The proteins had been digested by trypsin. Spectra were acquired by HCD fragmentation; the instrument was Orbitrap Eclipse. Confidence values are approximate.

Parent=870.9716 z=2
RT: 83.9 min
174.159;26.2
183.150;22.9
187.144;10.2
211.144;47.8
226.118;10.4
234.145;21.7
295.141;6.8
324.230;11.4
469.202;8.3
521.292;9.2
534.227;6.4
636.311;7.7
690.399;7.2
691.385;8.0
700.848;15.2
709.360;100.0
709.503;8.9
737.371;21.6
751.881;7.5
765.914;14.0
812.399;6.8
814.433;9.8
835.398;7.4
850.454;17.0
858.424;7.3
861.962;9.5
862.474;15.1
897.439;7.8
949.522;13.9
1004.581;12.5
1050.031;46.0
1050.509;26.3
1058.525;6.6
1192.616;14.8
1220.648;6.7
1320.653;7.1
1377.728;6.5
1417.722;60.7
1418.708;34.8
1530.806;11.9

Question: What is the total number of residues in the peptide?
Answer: Residue count: 16.

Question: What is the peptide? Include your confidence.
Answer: LPLPQNEVITDSSLSK - confident, 99%

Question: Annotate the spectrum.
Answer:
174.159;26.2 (?)
183.150;22.9 (a(2))
187.144;10.2 (?)
211.144;47.8 (b(2))
226.118;10.4 (int PQ)
234.145;21.7 (y(2))
295.141;6.8 (?)
324.230;11.4 (b(3))
469.202;8.3 (?)
521.292;9.2 (y(5))
534.227;6.4 (?)
636.311;7.7 (y(6))
690.399;7.2 (?)
691.385;8.0 (?)
700.848;15.2 (y(13)-NH3 2+)
709.360;100.0 (y(13) 2+)
709.503;8.9 (?)
737.371;21.6 (y(7))
751.881;7.5 (?)
765.914;14.0 (y(14) 2+)
812.399;6.8 (?)
814.433;9.8 (y(15) 2+)
835.398;7.4 (?)
850.454;17.0 (y(8))
858.424;7.3 (?)
861.962;9.5 (p-H2O 2+)
862.474;15.1 (p-NH3 2+)
897.439;7.8 (?)
949.522;13.9 (y(9))
1004.581;12.5 (b(9))
1050.031;46.0 (?)
1050.509;26.3 (?)
1058.525;6.6 (?)
1192.616;14.8 (y(11))
1220.648;6.7 (b(11))
1320.653;7.1 (y(12))
1377.728;6.5 (?)
1417.722;60.7 (y(13))
1418.708;34.8 (?)
1530.806;11.9 (y(14))

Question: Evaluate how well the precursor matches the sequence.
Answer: The theoretical m/z is 870.9725, which gives an error of -1.1 ppm.